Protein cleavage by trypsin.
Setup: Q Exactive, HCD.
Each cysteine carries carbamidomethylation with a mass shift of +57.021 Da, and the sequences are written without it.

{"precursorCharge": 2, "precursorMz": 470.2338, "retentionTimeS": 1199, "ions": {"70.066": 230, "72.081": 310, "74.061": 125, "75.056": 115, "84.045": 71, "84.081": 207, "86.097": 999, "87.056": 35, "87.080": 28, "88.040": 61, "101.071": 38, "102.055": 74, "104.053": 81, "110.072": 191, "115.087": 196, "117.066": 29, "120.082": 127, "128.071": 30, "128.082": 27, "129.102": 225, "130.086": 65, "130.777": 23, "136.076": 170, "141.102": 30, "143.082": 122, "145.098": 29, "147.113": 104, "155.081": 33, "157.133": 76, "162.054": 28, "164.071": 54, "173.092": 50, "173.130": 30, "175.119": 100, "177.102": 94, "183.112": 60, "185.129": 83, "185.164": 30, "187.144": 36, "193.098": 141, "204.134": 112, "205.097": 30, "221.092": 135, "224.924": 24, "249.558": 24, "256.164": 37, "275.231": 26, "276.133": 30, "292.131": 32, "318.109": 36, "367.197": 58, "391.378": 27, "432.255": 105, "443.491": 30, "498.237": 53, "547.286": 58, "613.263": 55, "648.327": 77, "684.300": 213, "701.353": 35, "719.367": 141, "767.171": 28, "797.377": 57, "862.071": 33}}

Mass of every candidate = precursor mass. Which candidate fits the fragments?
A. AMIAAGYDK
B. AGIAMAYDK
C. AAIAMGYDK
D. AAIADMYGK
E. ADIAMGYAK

AAIADMYGK, option D.

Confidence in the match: 99%
What each peak is: 147.113 = y1+, 204.134 = y2+, 367.197 = y3+, 498.237 = y4+, 613.263 = y5+, 684.300 = y6+, 797.377 = y7+, 143.082 = b2+, 256.164 = b3+, 129.102 = y1-H2O+, 130.086 = y1-NH3+, 115.087 = a2+, 318.109 = internal-ADM, 84.081 = imm(K-NH3), 86.097 = imm(L/I), 88.040 = imm(D), 104.053 = imm(M), 136.076 = imm(Y)